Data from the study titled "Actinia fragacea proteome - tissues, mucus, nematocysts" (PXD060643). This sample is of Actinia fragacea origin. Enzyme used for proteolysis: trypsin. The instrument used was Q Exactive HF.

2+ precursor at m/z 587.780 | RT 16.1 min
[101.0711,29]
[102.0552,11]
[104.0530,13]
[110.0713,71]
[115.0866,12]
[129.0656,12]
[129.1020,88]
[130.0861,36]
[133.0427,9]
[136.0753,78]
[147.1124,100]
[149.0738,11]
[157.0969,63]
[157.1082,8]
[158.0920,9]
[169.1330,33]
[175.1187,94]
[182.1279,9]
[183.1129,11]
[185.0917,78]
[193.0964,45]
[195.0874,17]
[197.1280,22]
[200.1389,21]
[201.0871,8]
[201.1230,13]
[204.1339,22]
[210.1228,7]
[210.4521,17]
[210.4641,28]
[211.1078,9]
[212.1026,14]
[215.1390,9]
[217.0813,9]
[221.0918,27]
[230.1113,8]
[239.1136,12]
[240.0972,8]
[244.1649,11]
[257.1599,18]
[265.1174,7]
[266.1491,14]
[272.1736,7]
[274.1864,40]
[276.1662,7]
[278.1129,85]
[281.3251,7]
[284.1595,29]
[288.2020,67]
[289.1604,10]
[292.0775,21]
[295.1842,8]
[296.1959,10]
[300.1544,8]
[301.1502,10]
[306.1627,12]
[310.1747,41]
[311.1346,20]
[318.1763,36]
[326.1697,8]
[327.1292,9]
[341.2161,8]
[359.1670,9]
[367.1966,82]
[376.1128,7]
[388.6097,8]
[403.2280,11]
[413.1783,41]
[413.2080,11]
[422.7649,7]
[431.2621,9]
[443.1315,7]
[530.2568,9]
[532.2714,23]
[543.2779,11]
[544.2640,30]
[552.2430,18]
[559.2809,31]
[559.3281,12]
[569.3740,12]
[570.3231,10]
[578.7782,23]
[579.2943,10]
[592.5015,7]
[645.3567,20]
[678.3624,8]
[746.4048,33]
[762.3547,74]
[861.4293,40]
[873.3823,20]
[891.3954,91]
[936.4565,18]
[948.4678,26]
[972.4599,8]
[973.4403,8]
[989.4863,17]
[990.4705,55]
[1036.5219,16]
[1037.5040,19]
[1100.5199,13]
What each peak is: 147.1124 y1 +K; 204.1339 y2 +G; 318.1763 y3 +N; 431.2621 y4 +I; 762.3547 y7 +GC[+57.0215]N; 891.3954 y8 +E; 990.4705 y9 +V; 544.2640 y10²⁺ +P; 185.0917 b2 +SP; 284.1595 b3 +V; 129.1020 y1-H2O; 130.0861 y1-NH3; 301.1502 y3-NH3; 873.3823 y8-H2O; 972.4599 y9-H2O; 973.4403 y9-NH3; 266.1491 b3-H2O; 157.0969 a2; 578.7782 precursor-H2O²⁺; 326.1697 internal PVE; 102.0552 immonium E; 133.0427 immonium C(cam)
Match: SPVEGC[+57.0215]NINGK - near certain, 99%
Mods: carbamidomethylation on C6; Calculated monoisotopic mass: 1173.5448 Da; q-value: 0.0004; Measured neutral mass: 1173.545 Da